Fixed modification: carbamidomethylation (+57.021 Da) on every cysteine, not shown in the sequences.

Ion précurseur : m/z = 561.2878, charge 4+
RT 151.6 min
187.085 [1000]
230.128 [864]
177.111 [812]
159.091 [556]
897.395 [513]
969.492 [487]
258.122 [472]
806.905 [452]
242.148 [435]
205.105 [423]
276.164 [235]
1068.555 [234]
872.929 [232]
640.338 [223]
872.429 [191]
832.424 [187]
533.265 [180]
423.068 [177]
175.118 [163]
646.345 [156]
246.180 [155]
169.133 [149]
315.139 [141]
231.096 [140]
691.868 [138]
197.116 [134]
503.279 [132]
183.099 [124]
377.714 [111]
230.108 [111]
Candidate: AWGAIMTEADKVSELHQEVK
Conf.: probable, 90%
Molecular formula: C98H156N26O32S
Theoretical neutral mass: 2241.1100 Da
Precursor mass error: +5.4 ppm
Intensity explained: 52%
Bond coverage: 10 of 19
Protein match: Protein kinase C and casein kinase substrate in neurons protein 1 (PACSIN1, G7MRS0)
Residues: 83-102
Taxon: Macaca mulatta
Neutral mass: 2241.122 Da
Fragment assignments: 159.091: W immonium | 230.128: a2 | 231.096: int(TE) | 242.148: int(GAI) | 246.180: y2 | 258.122: b2 | 315.139: b3 | 503.279: y4 | 640.338: y5 | 691.868: y12++ | 806.905: y14++ | 872.429: y15++ | 872.929: y15++ iso1 | 969.492: y8 | 1068.555: y9

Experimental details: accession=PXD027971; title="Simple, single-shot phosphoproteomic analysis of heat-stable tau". Organisms in this study: Macaca mulatta and Rattus norvegicus. Sample details: material: dorsolateral prefrontal cortex; time: 28.6 years of age; age group: aged; extract: heat-stable fraction, total lysate (unenriched). The peptides come from proteins digested with trypsin. Data were collected on Q Exactive.